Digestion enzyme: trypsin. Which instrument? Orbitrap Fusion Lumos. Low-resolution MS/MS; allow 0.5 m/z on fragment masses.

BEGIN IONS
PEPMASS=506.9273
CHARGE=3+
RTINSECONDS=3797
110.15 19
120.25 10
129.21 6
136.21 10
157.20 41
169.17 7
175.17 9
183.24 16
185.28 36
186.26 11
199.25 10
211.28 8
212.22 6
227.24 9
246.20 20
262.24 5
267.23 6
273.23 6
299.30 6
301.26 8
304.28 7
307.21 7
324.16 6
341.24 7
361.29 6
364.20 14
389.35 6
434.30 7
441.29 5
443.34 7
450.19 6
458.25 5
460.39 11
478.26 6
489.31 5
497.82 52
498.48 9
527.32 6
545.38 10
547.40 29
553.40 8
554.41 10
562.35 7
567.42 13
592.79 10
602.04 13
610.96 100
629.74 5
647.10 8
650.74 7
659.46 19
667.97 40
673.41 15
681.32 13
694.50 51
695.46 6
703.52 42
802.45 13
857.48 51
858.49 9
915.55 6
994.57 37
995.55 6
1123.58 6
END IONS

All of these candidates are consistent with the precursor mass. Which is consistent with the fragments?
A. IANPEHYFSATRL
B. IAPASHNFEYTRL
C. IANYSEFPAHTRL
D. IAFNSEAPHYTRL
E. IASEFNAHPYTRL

A.

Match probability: 0.99
Assignments: 110.15 = H immonium, 120.25 = F immonium, 136.21 = Y immonium, 157.20 = a2, 185.28 = b2, 299.30 = b3, 389.35 = y3, 443.34 = y4-NH3, 460.39 = y4, 497.82 = y8^2+, 547.40 = y5, 553.40 = y9-H2O^2+, 562.35 = y9^2+, 602.04 = y10-H2O^2+, 610.96 = y10^2+, 667.97 = y11^2+, 694.50 = y6 or b12^2+, 703.52 = y12^2+, 857.48 = y7, 858.49 = y7 iso1, 994.57 = y8, 995.55 = y8 iso1, 1123.58 = y9